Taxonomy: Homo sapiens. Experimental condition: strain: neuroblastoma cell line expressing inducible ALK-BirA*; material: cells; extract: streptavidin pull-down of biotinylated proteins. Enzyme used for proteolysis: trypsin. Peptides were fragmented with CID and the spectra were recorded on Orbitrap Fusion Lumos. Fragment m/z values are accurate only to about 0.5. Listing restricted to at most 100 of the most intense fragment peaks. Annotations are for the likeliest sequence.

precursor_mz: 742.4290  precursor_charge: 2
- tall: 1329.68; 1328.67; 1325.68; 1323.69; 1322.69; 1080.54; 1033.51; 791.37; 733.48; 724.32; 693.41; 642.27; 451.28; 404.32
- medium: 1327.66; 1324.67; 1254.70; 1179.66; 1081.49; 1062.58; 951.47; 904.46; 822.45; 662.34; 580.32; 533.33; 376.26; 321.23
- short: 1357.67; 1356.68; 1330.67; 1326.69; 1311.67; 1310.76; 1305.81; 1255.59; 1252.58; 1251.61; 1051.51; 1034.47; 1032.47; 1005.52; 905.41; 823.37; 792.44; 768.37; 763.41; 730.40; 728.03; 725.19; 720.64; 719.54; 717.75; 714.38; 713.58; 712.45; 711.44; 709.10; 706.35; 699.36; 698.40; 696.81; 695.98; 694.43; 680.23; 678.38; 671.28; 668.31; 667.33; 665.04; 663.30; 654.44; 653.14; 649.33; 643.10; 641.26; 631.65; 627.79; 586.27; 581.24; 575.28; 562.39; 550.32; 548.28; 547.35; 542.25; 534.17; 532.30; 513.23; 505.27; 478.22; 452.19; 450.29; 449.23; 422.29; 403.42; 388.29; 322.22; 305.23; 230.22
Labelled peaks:
451.28: y1 +K[TMTpro]
580.32: y2 +E
693.41: y3 +L
822.45: y4 +E
951.47: y5 +E
1080.54: y6 +E
404.32: b1 +[TMTpro]-V
533.33: b2 +E
662.34: b3 +E
791.37: b4 +E
904.46: b5 +L
1033.51: b6 +E
562.39: y2-18
1062.58: y6-18
376.26: a1
505.27: a2
763.41: a4
1005.52: a6
733.48: precursor-18^2
452.19: y1 iso1
534.17: b2 iso1
581.24: y2 iso1
663.30: b3 iso1
694.43: y3 iso1
792.44: b4 iso1
823.37: y4 iso1
905.41: b5 iso1
1034.47: b6 iso1
1081.49: y6 iso1
Ranking:
1) [TMTpro]-VEEELEK[TMTpro] (prob. 0.99)
Modified residues: a TMTpro tag on the N-terminus and a TMTpro tag on K7; Formula: C53[13C]14H112N10[15N]4O22; Theoretical neutral mass: 1482.8427 Da; Mass error: +0.5 ppm; Intensity explained: 43%; Bonds covered: 6 of 6; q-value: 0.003; Neutral mass: 1482.843 Da